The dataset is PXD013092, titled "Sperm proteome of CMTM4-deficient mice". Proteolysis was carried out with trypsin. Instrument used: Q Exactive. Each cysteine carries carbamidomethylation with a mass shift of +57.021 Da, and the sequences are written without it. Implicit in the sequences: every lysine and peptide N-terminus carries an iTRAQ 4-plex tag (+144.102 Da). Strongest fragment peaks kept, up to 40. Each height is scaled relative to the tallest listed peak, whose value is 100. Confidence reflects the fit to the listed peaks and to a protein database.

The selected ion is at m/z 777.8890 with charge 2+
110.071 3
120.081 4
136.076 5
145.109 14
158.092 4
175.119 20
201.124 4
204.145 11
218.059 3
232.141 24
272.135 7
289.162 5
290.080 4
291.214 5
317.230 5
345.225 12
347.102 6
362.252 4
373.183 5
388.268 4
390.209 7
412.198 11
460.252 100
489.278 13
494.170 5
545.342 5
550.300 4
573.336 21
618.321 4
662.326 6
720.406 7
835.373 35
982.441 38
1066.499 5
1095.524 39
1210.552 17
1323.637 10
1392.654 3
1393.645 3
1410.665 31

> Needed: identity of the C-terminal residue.
Arginine, i.e. R.

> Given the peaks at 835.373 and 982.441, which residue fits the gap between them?
Between the peaks lies a gap of 147.068, matching phenylalanine (F), for which the residue mass is 147.068.

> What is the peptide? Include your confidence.
SLDLFGCEVTNR - 0.99

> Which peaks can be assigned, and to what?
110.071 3 ?
120.081 4 imm F
136.076 5 ?
145.109 14 intact tag
158.092 4 y1-NH3
175.119 20 y1
201.124 4 VT internal
204.145 11 a1
218.059 3 GC internal
232.141 24 b1
272.135 7 y2-NH3
289.162 5 y2
290.080 4 CE internal
291.214 5 ?
317.230 5 a2
345.225 12 b2
347.102 6 GCE internal
362.252 4 ?
373.183 5 y3-NH3
388.268 4 ?
390.209 7 y3
412.198 11 ?
460.252 100 b3
489.278 13 y4
494.170 5 FGCE internal
545.342 5 a4
550.300 4 ?
573.336 21 b4
618.321 4 y5
662.326 6 y11^2
720.406 7 b5
835.373 35 y7
982.441 38 y8
1066.499 5 b8
1095.524 39 y9
1210.552 17 y10
1323.637 10 y11
1392.654 3 ?
1393.645 3 ?
1410.665 31 ?

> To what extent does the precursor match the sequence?
That is an error of +0.3 ppm, since the calculated m/z is 777.8888.